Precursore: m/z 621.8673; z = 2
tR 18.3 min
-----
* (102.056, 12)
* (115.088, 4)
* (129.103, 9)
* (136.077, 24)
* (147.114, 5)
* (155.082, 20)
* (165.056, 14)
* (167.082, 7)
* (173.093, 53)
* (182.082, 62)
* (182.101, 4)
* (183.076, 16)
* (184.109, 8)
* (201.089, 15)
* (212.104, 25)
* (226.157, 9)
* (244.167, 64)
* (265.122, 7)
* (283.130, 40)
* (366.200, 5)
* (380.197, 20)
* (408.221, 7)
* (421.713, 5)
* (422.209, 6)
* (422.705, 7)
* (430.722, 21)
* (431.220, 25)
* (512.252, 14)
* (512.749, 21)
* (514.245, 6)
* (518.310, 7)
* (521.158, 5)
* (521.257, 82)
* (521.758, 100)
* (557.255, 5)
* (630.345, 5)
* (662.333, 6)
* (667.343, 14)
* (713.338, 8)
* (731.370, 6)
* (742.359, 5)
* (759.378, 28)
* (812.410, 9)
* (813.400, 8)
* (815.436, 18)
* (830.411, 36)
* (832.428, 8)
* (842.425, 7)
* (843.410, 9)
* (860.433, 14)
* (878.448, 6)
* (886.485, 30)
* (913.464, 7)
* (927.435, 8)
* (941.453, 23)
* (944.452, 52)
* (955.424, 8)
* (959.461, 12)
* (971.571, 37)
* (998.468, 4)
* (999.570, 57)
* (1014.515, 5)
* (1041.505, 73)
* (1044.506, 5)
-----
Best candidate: RVYVPAEAIPK
Certainty: 0.99
Mods: none
Elemental formula: C58H95N15O15
Bond coverage: 5 of 10
Observed mass: 1241.720 Da
Assigned peaks: 102.056 (imm. E), 129.103 (y1-18), 136.077 (imm. Y), 147.114 (y1), 226.157 (y2-18), 244.167 (y2), 408.221 (b7(2+)), 518.310 (b4), 815.436 (b7), 886.485 (b8), 971.571 (a9), 999.570 (b9)
Looks chimeric with: EAPNYRVETY, charge 2, m/z 621.30; its peaks: 182.082 (y1), 201.089 (b2), 283.130 (y2), 667.343 (y5), 830.411 (y6), 944.452 (y7), 959.461 (b8), 1041.505 (y8)

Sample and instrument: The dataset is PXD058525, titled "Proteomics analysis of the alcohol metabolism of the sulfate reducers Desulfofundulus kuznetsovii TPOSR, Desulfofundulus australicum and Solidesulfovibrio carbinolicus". Experimental condition: material: cells; genotype: wild type; treatment: electron donor: ethanol; dose: 20 mM; medium: sulfate basal medium with cobalt and vitamin B12; time: mid-exponential phase. Digestion enzyme: trypsin. Note that the data were acquired on Orbitrap Exploris 480 with HCD fragmentation.